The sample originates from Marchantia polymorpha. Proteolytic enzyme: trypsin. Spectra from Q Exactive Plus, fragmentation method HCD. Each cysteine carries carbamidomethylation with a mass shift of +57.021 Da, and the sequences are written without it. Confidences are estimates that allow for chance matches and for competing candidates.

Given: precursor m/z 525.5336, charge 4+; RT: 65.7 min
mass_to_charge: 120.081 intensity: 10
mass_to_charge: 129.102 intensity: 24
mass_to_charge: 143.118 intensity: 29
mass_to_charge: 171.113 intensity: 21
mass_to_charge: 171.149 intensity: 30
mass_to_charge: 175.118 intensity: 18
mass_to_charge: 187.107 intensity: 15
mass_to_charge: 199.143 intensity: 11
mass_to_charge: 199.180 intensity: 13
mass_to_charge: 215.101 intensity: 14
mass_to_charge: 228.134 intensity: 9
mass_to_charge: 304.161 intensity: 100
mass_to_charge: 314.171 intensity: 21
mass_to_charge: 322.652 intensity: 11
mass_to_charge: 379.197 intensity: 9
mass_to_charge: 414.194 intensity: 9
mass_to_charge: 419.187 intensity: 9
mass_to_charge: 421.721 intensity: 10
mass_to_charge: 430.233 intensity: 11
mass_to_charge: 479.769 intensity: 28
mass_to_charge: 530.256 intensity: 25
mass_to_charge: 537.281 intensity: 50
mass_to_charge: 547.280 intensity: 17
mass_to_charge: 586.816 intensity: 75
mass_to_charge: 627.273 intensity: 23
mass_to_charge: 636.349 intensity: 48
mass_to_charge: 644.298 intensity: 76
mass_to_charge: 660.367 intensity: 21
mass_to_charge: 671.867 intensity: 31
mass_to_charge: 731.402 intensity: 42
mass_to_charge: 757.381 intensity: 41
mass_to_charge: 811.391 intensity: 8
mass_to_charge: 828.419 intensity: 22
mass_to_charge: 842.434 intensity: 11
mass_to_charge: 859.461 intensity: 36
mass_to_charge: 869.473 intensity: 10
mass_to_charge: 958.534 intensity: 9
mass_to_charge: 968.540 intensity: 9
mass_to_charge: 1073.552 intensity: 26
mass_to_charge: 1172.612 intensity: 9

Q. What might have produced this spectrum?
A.
  KATNDNLAVVDVQALKDER (99%)

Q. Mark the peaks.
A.
175.118	y1
304.161	y2
419.187	y3
547.280	y4
660.367	y5
731.402	y6
859.461	y7
430.233	y7^2
958.534	y8
479.769	y8^2
1073.552	y9
537.281	y9^2
586.816	y10^2
636.349	y11^2
671.867	y12^2
530.256	b5
644.298	b6
322.652	b6^2
757.381	b7
379.197	b7^2
828.419	b8
842.434	y7-NH3
421.721	y7-NH3^2
627.273	b6-NH3
811.391	b8-NH3
143.118	AV-CO internal
171.113	AV internal
171.149	VV-CO internal
187.107	VD-CO internal
199.143	VV internal
215.101	VD internal
228.134	NL internal
314.171	VVD internal
414.194	DNLA internal

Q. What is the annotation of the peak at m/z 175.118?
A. m/z 175.118 is identified as y1, representing the last residue (R), charge 1+.

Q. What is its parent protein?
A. Peroxisomal membrane protein 11C (AXG93_411s1280, A0A176VH76), residues 162 to 180.